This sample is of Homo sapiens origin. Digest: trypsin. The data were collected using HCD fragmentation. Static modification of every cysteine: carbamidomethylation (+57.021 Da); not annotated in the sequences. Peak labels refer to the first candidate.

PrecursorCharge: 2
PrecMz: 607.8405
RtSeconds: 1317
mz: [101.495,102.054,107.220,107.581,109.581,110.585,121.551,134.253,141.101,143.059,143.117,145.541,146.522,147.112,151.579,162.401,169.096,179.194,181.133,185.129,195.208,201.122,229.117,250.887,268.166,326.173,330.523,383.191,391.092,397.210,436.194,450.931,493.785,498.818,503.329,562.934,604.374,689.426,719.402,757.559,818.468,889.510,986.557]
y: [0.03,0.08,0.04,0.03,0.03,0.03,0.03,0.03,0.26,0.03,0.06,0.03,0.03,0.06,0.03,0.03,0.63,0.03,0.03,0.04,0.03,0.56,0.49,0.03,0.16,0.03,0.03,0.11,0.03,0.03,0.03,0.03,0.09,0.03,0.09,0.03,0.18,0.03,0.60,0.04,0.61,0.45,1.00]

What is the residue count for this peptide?
11 residues long.

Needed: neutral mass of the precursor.
Using (m/z − 1.00728) × 2, the mass is 1213.666 Da.

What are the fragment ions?
102.054	immonium E
141.101	int PA-CO
147.112	y1+
169.096	int PA
201.122	a2+
229.117	b2+
268.166	int PAV
326.173	b3+
383.191	int PAVD
397.210	b4+
493.785	y9++
503.329	y4+
604.374	y5+
719.402	y6+
818.468	y7+
889.510	y8+
986.557	y9+

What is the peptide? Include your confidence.
VEPAVDTSRIK 99%

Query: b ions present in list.
b2, b3 and b4.